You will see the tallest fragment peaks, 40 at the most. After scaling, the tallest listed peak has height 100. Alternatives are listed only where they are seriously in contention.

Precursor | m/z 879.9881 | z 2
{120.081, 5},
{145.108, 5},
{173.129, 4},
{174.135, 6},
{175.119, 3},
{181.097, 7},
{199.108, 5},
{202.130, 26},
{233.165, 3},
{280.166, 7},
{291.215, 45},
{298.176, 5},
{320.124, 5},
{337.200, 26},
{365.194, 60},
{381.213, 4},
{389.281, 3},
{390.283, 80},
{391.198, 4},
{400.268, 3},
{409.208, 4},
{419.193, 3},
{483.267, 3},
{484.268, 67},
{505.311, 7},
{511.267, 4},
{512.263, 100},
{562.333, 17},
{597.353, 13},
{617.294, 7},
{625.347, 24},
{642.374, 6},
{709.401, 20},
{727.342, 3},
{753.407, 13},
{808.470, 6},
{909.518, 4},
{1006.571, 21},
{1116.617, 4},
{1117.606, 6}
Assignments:
y1 +K[+144.1021]: 291.215
y2 +V: 390.283
y3 +D: 505.311
y4 +G: 562.333
y5 +F: 709.401
y6 +V: 808.470
y7 +T: 909.518
y8 +P: 1006.571
b1 +[+144.1021]-G: 202.130
b2 +Y: 365.194
b3 +F: 512.263
b4 +I: 625.347
b5 +Q: 753.407
y9-H2O: 1116.617
y9-NH3: 1117.606
a1: 174.135
a2: 337.200
a3: 484.268
a4: 597.353
int. PT-H2O: 181.097
int. PT: 199.108
int. PTV-H2O: 280.166
int. PTV: 298.176
int. FGD: 320.124
int. VFGD: 419.193
int. PTVFGD: 617.294
Imm-F: 120.081
whole tag: 145.108
Leading candidate: [+144.1021]-GYFIQPTVFGDVK[+144.1021] 99%
Mods: an iTRAQ 4-plex tag on the N-terminus and an iTRAQ 4-plex tag on K13 | Chemical formula: C79[13C]6H127N17[15N]2O21 | Matched intensity: 93% | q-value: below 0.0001 | Species: Mus musculus | Observed mass: 1757.962 Da | Residues the ladder does not order: none

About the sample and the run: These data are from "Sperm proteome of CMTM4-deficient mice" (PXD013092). The origin of the sample is Mus musculus. Pooled sperm proteins reduced with DTT, alkylated with iodoacetamide, trypsin digested overnight, iTRAQ labelled; analysed on a Q Exactive. Conditions of this sample: material: sperm; itraq mix: Cmtm4 knockout and wild type. The peptides come from proteins digested with trypsin. Recorded on Q Exactive.